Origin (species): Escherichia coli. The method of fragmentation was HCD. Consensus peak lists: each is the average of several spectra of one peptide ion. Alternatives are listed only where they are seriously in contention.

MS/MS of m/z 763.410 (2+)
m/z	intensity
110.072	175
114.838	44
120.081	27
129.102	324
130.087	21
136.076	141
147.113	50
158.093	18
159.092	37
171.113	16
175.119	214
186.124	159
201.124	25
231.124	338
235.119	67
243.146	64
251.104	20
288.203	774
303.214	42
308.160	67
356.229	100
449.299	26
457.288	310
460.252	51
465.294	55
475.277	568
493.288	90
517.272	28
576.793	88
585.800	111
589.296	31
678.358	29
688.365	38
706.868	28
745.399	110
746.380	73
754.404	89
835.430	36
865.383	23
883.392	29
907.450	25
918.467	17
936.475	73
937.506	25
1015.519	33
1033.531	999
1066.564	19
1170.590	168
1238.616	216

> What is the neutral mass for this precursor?
1524.805 Da, calculated as (m/z − 1.00728) × 2.

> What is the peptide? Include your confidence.
LGGKHPTFVEGDIR, probability 99%

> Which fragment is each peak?
| m/z | ion |
|---|---|
| 175.119 | y1 |
| 288.203 | y2 |
| 460.252 | y4 |
| 589.296 | y5 |
| 688.365 | y6 |
| 835.430 | y7 |
| 936.475 | y8 |
| 1033.531 | y9 |
| 517.272 | y9^2 |
| 1170.590 | y10 |
| 585.800 | y10^2 |
| 678.358 | y12^2 |
| 706.868 | y13^2 |
| 171.113 | b2 |
| 356.229 | b4 |
| 493.288 | b5 |
| 1066.564 | b10 |
| 1238.616 | b12 |
| 158.093 | y1-17 |
| 918.467 | y8-18 |
| 1015.519 | y9-18 |
| 576.793 | y10-18^2 |
| 475.277 | b5-18 |
| 465.294 | a5 |
| 754.404 | prec-18^2 |
| 186.124 | int(GK) |
| 235.119 | int(HP) |
| 243.146 | int(GGK) |
| 110.072 | immonium H |
| 120.081 | immonium F |

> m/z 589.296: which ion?
m/z 589.296 is labelled y5, which refers to the last 5 residues (EGDIR), charge 1+.